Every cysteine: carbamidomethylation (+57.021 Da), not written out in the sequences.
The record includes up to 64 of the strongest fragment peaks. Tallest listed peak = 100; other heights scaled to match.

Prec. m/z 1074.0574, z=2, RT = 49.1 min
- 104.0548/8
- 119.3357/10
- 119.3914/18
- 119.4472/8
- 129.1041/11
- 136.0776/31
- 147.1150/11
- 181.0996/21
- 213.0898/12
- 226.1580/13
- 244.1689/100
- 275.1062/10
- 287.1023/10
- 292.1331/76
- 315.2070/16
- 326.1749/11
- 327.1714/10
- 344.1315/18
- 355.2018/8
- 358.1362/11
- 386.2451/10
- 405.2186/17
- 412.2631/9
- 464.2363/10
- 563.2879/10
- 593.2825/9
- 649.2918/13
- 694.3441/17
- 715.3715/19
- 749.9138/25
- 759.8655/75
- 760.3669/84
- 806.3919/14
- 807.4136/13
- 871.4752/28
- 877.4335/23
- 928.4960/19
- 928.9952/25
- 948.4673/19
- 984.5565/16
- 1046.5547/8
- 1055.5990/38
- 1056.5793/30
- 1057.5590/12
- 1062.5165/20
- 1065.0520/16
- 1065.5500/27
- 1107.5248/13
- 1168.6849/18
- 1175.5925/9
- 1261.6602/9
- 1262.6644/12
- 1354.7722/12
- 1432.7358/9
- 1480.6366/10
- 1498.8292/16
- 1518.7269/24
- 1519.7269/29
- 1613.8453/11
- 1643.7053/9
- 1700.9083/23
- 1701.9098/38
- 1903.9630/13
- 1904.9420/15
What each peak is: 147.1150 (y1 +K), 244.1689 (y2 +P), 715.3715 (y7), 871.4752 (y8 +R), 984.5565 (y9 +I), 1055.5990 (y10 +A), 1168.6849 (y11 +I), 1354.7722 (y12 +W), 1498.8292 (y14 +GS), 749.9138 (y14++), 1613.8453 (y15 +D), 928.4960 (y17++ +LE), 292.1331 (b2 +YQ), 405.2186 (b3 +L), 649.2918 (b5 +ED), 1432.7358 (b12), 129.1041 (y1-H2O), 226.1580 (y2-H2O), 355.2018 (y3-H2O), 275.1062 (b2-NH3), 1065.0520 (prec-H2O++), 1065.5500 (prec-NH3++), 136.0776 (Y immonium), 928.9952 (y17++ M+1)
Peptide call: YQLEDGSWIAIRPSGTEPK
Chance of being right: 0.99
Formula: C96H147N25O31 | Monoisotopic mass: 2146.0695 Da | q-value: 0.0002 | Measured neutral mass: 2146.100 Da | Order not fixed by the main ion series: Y1-Q2, G6-S7, P13-E17

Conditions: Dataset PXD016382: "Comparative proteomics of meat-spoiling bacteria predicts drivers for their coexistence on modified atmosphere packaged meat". Experimental condition: material: bacterial cells; medium: meat simulation medium; time: exponential growth phase. The proteins had been digested by trypsin. Precursors were fragmented using HCD; instrument: Q Exactive HF-X.